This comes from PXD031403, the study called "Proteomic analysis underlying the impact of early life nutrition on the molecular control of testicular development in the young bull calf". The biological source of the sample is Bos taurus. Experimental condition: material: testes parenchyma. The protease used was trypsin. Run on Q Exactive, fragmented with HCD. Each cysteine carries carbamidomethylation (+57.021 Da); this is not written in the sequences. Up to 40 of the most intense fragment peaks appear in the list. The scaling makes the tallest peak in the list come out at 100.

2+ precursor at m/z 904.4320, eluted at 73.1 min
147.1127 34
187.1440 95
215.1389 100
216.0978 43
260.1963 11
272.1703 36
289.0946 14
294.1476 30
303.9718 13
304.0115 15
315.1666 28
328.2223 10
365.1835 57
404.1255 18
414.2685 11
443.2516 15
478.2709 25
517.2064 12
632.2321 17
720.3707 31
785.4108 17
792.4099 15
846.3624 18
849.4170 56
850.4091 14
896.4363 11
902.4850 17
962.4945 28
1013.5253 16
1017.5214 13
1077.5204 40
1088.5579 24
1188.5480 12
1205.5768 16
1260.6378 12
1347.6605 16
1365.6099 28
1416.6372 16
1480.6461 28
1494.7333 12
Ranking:
1. TLLDCQDIENQLAM(ox)K - 0.99
Modified residues: oxidation on M14
Theoretical neutral mass: 1806.8492 Da
Explained intensity: 71%
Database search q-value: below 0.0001
Order not shown by the fragments: T1-L2, N10-Q11
Labelled peaks:
| m/z | ion |
|---|---|
| 147.1127 | y1 |
| 294.1476 | y2 |
| 365.1835 | y3 |
| 478.2709 | y4 |
| 720.3707 | y6 |
| 849.4170 | y7 |
| 962.4945 | y8 |
| 1077.5204 | y9 |
| 1205.5768 | y10 |
| 1365.6099 | y11 |
| 1480.6461 | y12 |
| 215.1389 | b2 |
| 328.2223 | b3 |
| 443.2516 | b4 |
| 846.3624 | b7 |
| 414.2685 | y4-CH4SO |
| 785.4108 | y7-CH4SO |
| 1013.5253 | y9-CH4SO |
| 1188.5480 | y10-NH3 |
| 1416.6372 | y12-CH4SO |
| 187.1440 | a2 |
| 289.0946 | int(CQ) |
| 404.1255 | int(DCQ) |
| 517.2064 | int(LDCQ) |